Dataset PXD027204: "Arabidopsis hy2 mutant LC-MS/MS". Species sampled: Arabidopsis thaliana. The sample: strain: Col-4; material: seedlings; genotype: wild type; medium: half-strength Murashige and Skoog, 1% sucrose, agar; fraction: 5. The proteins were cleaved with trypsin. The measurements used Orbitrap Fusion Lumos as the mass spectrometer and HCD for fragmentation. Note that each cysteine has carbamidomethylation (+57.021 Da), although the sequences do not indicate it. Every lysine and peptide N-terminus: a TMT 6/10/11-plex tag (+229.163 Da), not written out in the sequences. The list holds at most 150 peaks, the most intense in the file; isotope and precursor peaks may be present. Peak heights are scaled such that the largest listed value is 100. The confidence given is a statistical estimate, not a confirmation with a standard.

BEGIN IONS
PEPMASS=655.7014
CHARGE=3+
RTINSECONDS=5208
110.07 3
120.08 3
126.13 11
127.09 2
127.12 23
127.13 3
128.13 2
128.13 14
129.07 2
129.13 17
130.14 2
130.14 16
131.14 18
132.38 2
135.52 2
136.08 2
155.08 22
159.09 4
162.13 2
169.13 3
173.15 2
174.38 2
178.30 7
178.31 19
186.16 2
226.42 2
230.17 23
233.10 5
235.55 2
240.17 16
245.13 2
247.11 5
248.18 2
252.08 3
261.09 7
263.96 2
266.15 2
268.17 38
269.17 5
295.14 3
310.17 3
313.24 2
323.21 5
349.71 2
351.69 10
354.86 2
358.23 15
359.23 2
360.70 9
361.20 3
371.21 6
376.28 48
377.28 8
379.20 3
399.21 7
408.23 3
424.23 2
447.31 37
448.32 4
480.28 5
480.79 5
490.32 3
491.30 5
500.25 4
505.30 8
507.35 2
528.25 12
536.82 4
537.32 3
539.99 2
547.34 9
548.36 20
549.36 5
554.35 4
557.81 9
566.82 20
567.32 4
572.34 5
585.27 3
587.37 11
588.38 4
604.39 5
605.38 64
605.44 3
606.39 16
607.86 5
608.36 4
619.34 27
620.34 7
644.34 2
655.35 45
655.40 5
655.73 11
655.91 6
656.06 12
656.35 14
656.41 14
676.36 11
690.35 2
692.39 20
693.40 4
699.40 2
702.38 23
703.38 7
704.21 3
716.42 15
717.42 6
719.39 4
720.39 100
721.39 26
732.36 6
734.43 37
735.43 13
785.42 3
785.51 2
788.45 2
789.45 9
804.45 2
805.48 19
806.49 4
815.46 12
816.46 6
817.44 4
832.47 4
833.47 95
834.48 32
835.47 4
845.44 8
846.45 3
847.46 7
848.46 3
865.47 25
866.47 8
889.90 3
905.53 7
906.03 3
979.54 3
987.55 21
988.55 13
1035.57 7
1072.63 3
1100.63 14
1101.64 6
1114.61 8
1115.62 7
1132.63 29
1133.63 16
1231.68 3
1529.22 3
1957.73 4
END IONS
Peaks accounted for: 120.08 is immonium F; 126.13 is reporter ion; 127.09 is int. PG-CO; 127.12 is reporter ion; 127.13 is reporter ion; 128.13 is reporter ion; 128.13 is reporter ion; 129.13 is reporter ion; 130.14 is reporter ion; 130.14 is reporter ion; 131.14 is reporter ion; 155.08 is int. PG; 230.17 is tag ion; 233.10 is int. ME-CO; 245.13 is int. LM; 261.09 is int. ME; 268.17 is int. IPG; 269.17 is int. IPG 13C; 358.23 is b1; 359.23 is b1 13C; 376.28 is y1; 377.28 is y1 13C; 399.21 is int. PGLM; 424.23 is y6-H2O^2+; 447.31 is y2; 448.32 is y2 13C; 505.30 is b2; 528.25 is int. PGLME; 548.36 is y3; 549.36 is y3 13C; 557.81 is y9-H2O^2+; 566.82 is y9^2+; 567.32 is y9^2+ 13C; 585.27 is int. PGLMEG; 587.37 is y4-H2O; 588.38 is y4-H2O 13C; 605.38 is y4; 606.39 is y4 13C; 619.34 is b3; 620.34 is b3 13C; 692.39 is a4; 693.40 is a4 13C; 702.38 is b4-H2O; 703.38 is b4-H2O 13C; 716.42 is y5-H2O; 717.42 is y5-H2O 13C; 720.39 is b4; 721.39 is b4 13C; 734.43 is y5; 735.43 is y5 13C; 805.48 is a5; 806.49 is a5 13C; 815.46 is b5-H2O; 816.46 is b5-H2O 13C; 833.47 is b5; 834.48 is b5 13C; 835.47 is b5 13C2; 847.46 is y6-H2O; 848.46 is y6-H2O 13C; 865.47 is y6; 866.47 is y6 13C; 987.55 is b7; 988.55 is b7 13C; 1035.57 is y8; 1072.63 is a8; 1100.63 is b8; 1101.64 is b8 13C; 1114.61 is y9-H2O; 1115.62 is y9-H2O 13C; 1132.63 is y9; 1133.63 is y9 13C; 1231.68 is b9
Leading candidate: QFNTIPGLMEGTAK
Certainty: very high, 99%
Mods: only the fixed ones
Molecular formula: C82[13C]8H147N19[15N]2O25S
Mass error: +0.9 ppm
Neutral mass: 1964.082 Da
Residues the ladder does not order: none